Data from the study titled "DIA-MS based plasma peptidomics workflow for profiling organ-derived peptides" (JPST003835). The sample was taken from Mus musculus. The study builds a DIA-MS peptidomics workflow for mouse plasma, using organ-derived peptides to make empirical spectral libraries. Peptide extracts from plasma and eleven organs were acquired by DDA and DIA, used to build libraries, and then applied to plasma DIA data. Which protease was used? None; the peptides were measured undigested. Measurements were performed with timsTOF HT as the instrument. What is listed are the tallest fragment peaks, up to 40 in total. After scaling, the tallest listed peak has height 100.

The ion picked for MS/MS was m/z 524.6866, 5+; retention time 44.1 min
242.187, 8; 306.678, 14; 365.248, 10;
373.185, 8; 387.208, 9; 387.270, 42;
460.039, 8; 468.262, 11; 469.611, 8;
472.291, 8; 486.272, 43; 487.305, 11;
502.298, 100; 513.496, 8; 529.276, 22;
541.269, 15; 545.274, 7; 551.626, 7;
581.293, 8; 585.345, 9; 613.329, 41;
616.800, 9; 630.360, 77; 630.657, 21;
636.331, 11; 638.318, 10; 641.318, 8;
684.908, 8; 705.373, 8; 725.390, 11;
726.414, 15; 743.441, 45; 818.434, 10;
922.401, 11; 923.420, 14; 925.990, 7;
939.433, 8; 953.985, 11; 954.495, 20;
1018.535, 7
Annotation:
y3 +LVR	387.270
y4 +D	502.298
y5 +Q	630.360
y6 +L	743.441
y16^2	953.985
y16^3	636.331
b4	486.272
b5 +V	585.345
y5-NH3	613.329
y5-H2O^2	306.678
y6-NH3	726.414
b4-H2O	468.262
int. LK	242.187
int. LKMV	472.291
int. KMVK	487.305
y16^2 isotope	954.495
Candidate sequences:
1. [Acetyl]-ALKMVKGSIDRMFDKNLQDLVR (fairly high, 90%)
Formula: C114H195N33O33S2
Intensity explained: 66%
Backbone bonds with an ion: 7 of 21
From protein: AP-3 complex subunit delta-1 (Ap3d1, O54774)
Location: 2-23
Organism: Mus musculus
Observed mass: 2618.397 Da